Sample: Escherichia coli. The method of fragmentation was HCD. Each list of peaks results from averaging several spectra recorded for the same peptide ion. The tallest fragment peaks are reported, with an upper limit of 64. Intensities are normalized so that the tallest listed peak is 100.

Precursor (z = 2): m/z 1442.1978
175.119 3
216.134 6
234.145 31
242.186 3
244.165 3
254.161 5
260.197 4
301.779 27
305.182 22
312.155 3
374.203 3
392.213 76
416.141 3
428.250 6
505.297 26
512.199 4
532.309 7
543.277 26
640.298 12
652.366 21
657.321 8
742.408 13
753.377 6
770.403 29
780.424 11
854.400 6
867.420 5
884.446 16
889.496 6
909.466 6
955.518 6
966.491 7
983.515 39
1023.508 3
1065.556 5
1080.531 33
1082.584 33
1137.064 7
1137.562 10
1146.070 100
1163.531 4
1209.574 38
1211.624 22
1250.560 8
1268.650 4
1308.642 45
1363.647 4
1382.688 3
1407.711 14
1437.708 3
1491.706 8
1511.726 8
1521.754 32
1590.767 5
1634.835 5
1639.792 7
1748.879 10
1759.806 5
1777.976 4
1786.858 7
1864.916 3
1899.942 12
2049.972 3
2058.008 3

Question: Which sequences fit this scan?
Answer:
1. S[Phospho]GIQVRLGEDNINVVEGNEQFISASK (prob. 99%)

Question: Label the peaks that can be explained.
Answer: 234.145 -> y2, 305.182 -> y3, 392.213 -> y4, 505.297 -> y5, 652.366 -> y6, 780.424 -> y7, 909.466 -> y8, 1023.508 -> y9, 1080.531 -> y10, 1209.574 -> y11, 1308.642 -> y12, 1407.711 -> y13, 1521.754 -> y14, 1634.835 -> y15, 1748.879 -> y16, 2049.972 -> y19, 216.134 -> y2-H2O, 374.203 -> y4-H2O, 416.141 -> int. GEDN

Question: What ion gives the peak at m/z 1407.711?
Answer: m/z 1407.711 = y13; the last 13 residues (VVEGNEQFISASK), charge 1+.

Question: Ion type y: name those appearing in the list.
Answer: y2, y3, y4, y5, y6, y7, y8, y9, y10, y11, y12, y13, y14, y15, y16 and y19.